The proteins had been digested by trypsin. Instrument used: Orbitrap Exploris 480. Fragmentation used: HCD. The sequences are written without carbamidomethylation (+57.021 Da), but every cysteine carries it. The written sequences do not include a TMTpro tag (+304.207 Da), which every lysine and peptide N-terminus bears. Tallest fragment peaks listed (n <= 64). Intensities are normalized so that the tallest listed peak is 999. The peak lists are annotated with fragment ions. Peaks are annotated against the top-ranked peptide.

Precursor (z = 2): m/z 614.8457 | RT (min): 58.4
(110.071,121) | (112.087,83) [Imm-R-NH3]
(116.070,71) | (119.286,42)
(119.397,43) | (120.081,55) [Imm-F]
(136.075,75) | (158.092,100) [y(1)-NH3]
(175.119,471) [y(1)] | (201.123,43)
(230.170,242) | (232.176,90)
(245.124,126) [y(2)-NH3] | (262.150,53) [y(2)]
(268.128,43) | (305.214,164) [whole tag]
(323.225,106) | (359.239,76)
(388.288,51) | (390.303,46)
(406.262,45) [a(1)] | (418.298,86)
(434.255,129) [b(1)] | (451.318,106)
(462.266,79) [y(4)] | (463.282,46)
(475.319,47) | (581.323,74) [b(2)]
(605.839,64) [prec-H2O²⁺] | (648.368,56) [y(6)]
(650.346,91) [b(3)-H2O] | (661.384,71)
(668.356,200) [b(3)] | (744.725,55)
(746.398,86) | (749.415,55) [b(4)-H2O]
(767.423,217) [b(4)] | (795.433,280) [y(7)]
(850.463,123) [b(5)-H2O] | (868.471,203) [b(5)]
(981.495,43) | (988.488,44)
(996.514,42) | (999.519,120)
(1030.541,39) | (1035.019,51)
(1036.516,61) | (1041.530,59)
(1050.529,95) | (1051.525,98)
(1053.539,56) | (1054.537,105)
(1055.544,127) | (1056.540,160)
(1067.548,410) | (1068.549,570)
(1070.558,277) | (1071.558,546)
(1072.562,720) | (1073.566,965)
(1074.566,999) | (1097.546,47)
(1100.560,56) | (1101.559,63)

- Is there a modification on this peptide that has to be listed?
  No modifications to list.

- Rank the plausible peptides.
  EFSVTVSR
How sure: 99%

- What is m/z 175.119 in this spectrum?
  mz=175.119; ion=y(1); description=the last residue (R), charge 1+

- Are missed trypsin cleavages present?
  It has none.